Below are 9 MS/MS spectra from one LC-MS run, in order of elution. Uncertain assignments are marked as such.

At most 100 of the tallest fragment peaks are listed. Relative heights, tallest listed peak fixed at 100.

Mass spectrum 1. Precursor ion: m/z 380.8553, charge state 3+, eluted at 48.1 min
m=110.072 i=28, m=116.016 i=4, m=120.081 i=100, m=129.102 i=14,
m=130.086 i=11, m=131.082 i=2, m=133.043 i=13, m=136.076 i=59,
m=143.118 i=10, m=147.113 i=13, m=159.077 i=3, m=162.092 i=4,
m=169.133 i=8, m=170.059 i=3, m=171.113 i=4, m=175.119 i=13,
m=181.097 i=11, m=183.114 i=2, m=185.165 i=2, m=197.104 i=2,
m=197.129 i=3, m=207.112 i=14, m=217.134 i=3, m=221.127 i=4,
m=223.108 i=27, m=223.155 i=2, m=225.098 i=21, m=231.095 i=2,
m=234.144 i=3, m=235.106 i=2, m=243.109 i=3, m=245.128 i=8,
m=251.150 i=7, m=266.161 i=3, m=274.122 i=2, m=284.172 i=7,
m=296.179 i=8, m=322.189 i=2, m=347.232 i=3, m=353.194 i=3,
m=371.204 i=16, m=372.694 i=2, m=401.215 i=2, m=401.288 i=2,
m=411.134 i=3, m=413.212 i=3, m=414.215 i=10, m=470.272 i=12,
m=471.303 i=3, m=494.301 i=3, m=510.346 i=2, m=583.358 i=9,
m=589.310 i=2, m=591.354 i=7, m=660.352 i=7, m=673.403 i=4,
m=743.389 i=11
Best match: FSYC(+57.02)LVSHK, probability 0.99
Chemical formula: C52H77N13O14S
Protein: Peptidase A1 domain-containing protein (LOC101259161, A0A3Q7HVV9)
Observed mass: 1139.544 Da
Marked peaks: 110.072 is imm(H), 120.081 is imm(F), 129.102 is y1-H2O, 130.086 is y1-NH3, 133.043 is imm(C(cam)), 136.076 is imm(Y), 147.113 is y1, 197.104 is int. SH-CO, 207.112 is a2, 225.098 is int. SH, 235.106 is b2, 266.161 is y2-H2O, 274.122 is int. C(+57.02)L, 284.172 is y2, 353.194 is y3-H2O, 371.204 is y3, 411.134 is int. SYC(+57.02), 470.272 is y4, 583.358 is y5, 743.389 is y6

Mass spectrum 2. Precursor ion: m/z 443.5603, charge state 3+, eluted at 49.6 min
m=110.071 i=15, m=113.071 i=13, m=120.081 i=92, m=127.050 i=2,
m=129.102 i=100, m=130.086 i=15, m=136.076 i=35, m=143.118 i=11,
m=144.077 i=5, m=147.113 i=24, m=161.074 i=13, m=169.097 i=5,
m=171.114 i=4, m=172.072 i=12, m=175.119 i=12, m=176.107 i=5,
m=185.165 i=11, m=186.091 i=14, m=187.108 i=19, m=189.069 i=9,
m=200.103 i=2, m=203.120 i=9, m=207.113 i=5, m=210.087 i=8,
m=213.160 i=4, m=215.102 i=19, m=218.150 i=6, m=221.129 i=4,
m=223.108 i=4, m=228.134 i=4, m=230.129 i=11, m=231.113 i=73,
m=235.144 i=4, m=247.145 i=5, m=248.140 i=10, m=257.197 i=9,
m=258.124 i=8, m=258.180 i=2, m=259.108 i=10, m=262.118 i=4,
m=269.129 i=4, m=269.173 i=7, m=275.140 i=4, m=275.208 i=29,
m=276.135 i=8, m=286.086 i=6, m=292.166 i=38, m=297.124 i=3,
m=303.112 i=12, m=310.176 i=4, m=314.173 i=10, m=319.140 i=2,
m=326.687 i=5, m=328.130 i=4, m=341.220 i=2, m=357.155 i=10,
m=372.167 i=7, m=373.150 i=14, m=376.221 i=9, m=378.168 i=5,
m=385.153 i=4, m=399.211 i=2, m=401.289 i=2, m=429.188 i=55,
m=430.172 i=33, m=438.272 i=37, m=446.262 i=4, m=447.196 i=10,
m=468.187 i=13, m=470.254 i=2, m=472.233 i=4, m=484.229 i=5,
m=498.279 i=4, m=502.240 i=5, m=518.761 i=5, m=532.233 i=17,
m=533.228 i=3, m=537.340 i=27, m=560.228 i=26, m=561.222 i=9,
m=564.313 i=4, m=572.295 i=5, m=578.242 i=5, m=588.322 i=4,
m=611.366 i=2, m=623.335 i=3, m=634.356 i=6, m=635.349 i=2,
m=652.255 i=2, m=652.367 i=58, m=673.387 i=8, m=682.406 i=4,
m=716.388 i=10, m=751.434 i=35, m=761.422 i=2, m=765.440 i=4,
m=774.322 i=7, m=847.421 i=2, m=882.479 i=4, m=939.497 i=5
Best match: QFNGMVDVYKK, probability 0.99
Chemical formula: C60H93N15O17S
Protein: ADP/ATP translocase (LOC101243929, A0A3Q7EJC0)
Observed mass: 1327.659 Da
Marked peaks: 120.081 is imm(F), 129.102 is y1-H2O, 130.086 is y1-NH3, 136.076 is imm(Y), 144.077 is int. NG-CO, 147.113 is y1, 161.074 is int. GM-CO, 172.072 is int. NG, 187.108 is int. VD-CO, 189.069 is int. GM, 215.102 is int. VD, 248.140 is a2, 257.197 is y2-H2O, 258.124 is b2-H2O, 258.180 is y2-NH3, 259.108 is b2-NH3, 262.118 is int. FN, 269.173 is y4^2, 275.208 is y2, 276.135 is b2, 292.166 is int. YK, 303.112 is int. NGM, 314.173 is int. VDV, 319.140 is int. FNG, 326.687 is y5^2, 372.167 is b3-H2O, 373.150 is b3-NH3, 376.221 is y6^2, 378.168 is int. DVY, 429.188 is b4-H2O, 430.172 is b4-NH3, 438.272 is y3, 447.196 is b4, 470.254 is y8^2, 518.761 is y9-NH3^2, 537.340 is y4, 560.228 is b5-H2O, 578.242 is b5, 634.356 is y5-H2O, 652.367 is y5, 751.434 is y6, 774.322 is b7-H2O, 882.479 is y7, 939.497 is y8

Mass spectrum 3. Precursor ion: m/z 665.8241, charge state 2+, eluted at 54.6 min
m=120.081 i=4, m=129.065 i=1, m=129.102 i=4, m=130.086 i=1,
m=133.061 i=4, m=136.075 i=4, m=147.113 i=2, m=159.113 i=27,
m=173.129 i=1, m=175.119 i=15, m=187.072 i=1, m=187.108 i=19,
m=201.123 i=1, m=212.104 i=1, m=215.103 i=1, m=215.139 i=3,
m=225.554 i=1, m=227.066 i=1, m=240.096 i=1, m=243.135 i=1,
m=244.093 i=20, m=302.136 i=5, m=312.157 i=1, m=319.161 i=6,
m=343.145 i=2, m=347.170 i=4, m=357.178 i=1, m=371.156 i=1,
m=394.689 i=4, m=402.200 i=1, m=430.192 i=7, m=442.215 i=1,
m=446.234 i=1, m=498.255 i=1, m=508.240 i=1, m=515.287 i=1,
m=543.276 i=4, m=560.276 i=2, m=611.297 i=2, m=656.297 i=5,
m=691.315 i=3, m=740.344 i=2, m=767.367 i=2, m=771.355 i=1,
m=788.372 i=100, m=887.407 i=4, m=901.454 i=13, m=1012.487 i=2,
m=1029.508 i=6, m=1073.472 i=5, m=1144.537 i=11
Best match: SVDQLPMNVGDR, probability 0.99
Chemical formula: C54H91N17O20S
Observed mass: 1329.634 Da
Marked peaks: 159.113 is a2, 175.119 is y1, 187.108 is b2, 215.103 is int. VD, 244.093 is int. DQ, 302.136 is b3, 343.145 is int. PMN, 347.170 is y3, 357.178 is int. DQL, 394.689 is y7^2, 402.200 is a4, 430.192 is b4, 446.234 is y4, 543.276 is b5, 560.276 is y5, 691.315 is y6, 788.372 is y7, 901.454 is y8, 1012.487 is y9-NH3, 1029.508 is y9, 1144.537 is y10

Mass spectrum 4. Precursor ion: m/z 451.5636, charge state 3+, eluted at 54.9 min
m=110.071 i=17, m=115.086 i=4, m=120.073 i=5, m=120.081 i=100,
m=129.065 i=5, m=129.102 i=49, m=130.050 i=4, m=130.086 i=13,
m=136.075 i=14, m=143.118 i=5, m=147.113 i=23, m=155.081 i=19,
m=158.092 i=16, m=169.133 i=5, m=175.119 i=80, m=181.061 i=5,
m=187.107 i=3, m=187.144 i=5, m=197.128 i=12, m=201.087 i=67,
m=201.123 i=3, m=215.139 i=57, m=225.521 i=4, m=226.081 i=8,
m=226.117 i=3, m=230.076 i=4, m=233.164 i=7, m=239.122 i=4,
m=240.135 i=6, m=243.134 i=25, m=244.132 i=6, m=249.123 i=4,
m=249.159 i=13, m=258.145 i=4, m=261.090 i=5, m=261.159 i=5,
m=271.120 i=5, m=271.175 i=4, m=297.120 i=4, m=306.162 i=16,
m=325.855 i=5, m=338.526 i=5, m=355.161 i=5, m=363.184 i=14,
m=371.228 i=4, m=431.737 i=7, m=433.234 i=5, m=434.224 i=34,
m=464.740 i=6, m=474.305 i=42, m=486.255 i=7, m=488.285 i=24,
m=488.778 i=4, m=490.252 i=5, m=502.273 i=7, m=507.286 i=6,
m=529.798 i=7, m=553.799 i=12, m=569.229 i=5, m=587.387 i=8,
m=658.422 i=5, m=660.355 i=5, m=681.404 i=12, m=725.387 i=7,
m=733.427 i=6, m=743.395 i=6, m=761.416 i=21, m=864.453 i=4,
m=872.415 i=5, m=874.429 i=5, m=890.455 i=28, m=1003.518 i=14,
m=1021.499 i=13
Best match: LEKDKEFLMEA, probability 0.98
Chemical formula: C60H97N13O20S
Protein: Alcohol acyl transferase (AAT2, K4BF05)
Observed mass: 1351.669 Da
Marked peaks: 120.081 is imm(F), 201.087 is y2-H2O, 215.139 is a2, 243.134 is b2, 371.228 is b3, 434.224 is y7^2, 486.255 is b4, 502.273 is b8^2, 725.387 is b6-H2O, 743.395 is b6, 890.455 is b7

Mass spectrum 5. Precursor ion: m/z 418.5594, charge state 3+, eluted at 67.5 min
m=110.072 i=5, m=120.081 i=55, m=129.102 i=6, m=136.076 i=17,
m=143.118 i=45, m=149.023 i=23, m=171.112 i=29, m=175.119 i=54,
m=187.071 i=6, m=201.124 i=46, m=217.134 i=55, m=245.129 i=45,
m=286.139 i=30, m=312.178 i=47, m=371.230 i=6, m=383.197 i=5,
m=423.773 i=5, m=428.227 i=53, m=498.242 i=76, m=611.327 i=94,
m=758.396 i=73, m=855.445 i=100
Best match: VADIPFLGEHR, probability 0.99
Chemical formula: C57H88N16O16
Protein: Calnexin homolog (LOC101247033, A0A3Q7H039)
Observed mass: 1252.656 Da
Marked peaks: 110.072 is imm(H), 120.081 is imm(F), 143.118 is a2, 171.112 is b2, 175.119 is y1, 187.071 is int. AD, 217.134 is int. PF-CO, 245.129 is int. PF, 286.139 is b3, 312.178 is y2, 428.227 is y7^2, 498.242 is y4, 611.327 is y5, 758.396 is y6, 855.445 is y7

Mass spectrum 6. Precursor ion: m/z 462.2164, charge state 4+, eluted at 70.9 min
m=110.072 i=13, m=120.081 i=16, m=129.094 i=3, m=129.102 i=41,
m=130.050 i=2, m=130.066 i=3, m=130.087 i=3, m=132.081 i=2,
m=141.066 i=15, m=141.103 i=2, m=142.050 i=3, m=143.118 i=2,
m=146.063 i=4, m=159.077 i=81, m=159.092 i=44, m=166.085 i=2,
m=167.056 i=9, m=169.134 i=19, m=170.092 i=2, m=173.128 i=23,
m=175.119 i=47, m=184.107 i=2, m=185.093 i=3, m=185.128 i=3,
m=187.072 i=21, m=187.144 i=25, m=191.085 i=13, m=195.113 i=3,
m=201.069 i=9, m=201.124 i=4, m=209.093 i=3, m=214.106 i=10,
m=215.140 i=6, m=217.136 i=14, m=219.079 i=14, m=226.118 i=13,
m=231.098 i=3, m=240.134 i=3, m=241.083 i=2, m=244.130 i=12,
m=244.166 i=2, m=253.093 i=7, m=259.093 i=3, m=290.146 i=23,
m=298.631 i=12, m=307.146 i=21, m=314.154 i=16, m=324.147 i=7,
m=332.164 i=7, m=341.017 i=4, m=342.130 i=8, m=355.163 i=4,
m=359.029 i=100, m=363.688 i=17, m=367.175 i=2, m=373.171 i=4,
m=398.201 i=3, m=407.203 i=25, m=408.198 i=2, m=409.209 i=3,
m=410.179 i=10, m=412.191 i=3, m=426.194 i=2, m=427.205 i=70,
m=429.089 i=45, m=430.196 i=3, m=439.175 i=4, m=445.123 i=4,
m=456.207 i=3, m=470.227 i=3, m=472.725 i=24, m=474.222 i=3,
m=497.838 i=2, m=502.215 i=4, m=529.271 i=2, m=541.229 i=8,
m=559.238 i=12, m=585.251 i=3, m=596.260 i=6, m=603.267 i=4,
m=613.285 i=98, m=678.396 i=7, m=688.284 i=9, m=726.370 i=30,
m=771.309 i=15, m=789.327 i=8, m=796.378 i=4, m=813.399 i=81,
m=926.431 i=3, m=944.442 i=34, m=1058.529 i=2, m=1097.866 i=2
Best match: DADKEETIMSLWHDR, probability 0.99
Chemical formula: C78H120N22O28S
Protein: Fructokinase-2 (LOC101261091, A0A3Q7IVX9)
Observed mass: 1844.836 Da
Marked peaks: 110.072 is imm(H), 159.077 is a2, 159.092 is imm(W), 173.128 is int. SL-CO, 175.119 is y1, 187.072 is b2, 187.144 is int. TI-CO, 191.085 is int. MS-CO, 201.069 is int. MS-H2O, 201.124 is int. SL, 214.106 is y3^2, 215.140 is int. TI, 219.079 is int. MS, 231.098 is int. ET, 241.083 is int. EE-H2O, 244.130 is int. DK, 253.093 is int. HD, 259.093 is int. EE, 290.146 is y2, 298.631 is y4-NH3^2, 307.146 is y4^2, 314.154 is int. IMS-H2O, 324.147 is int. WH, 332.164 is int. IMS, 355.163 is int. DKE-H2O, 363.688 is y5^2, 373.171 is int. DKE, 398.201 is y6-H2O^2, 407.203 is y6^2, 410.179 is y3-NH3, 427.205 is y3, 430.196 is b4, 439.175 is int. WHD, 472.725 is y7^2, 502.215 is int. DKEE, 529.271 is y8^2, 541.229 is b5-H2O, 559.238 is b5, 596.260 is y4-NH3, 613.285 is y4, 688.284 is b6, 726.370 is y5, 771.309 is b7-H2O, 789.327 is b7, 796.378 is y6-NH3, 813.399 is y6, 926.431 is y7-H2O, 944.442 is y7

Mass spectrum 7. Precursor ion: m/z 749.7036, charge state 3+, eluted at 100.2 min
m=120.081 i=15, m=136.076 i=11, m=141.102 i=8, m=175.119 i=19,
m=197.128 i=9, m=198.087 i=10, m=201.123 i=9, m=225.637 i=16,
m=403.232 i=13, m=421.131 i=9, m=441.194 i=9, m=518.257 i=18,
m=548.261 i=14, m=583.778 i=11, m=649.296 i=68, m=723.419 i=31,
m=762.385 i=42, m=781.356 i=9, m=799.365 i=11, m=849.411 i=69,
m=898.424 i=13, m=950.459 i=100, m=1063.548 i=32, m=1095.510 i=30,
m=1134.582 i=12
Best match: APVEDWTVGGTALTSLMDVER, probability 0.99
Chemical formula: C97H155N25O34S
Protein: Pyrophosphate--fructose 6-phosphate 1-phosphotransferase subunit beta (PFP-BETA, A0A3Q7I7K7)
Observed mass: 2246.089 Da
Marked peaks: 141.102 is a2, 175.119 is y1, 197.128 is int. PV, 201.123 is int. TV, 403.232 is y3, 441.194 is int. PVED, 518.257 is y4, 649.296 is y5, 762.385 is y6, 781.356 is b7-H2O, 799.365 is b7, 849.411 is y7, 898.424 is b8, 950.459 is y8, 1063.548 is y9, 1095.510 is b11-H2O, 1134.582 is y10

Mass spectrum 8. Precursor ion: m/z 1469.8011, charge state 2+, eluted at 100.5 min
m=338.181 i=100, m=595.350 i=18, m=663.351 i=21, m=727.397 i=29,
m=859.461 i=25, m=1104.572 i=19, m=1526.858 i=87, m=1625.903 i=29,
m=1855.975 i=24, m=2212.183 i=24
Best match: IIEKENPFINDVPIVLSGTPVPLDYR, probability 0.90
Chemical formula: C136H216N32O40
Protein: Uncharacterized protein (A0A3Q7I748)
Observed mass: 2937.588 Da
Marked peaks: 338.181 is y2, 595.350 is b5-H2O, 663.351 is y5, 727.397 is b6, 859.461 is y7, 1104.572 is y10, 1526.858 is y14, 1625.903 is y15, 2212.183 is y20

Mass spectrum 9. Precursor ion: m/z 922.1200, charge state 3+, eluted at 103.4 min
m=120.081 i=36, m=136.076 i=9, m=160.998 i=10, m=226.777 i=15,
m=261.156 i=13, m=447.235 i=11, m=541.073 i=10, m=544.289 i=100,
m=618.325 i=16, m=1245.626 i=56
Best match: AFQTGIIWINC(+57.02)SQPTFNELPWGGK, probability 0.60
Observed mass: 2763.338 Da
Marked peaks: 120.081 is imm(F), 261.156 is y3, 447.235 is y4, 544.289 is y5, 618.325 is b6, 1245.626 is y11

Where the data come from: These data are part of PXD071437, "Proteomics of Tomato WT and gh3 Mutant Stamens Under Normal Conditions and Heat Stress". In terms of species, the sample is from Solanum lycopersicum. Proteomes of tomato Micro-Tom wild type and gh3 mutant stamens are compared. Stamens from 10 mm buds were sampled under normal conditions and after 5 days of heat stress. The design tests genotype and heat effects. The peptides result from digestion with trypsin. The instrument used was Q Exactive.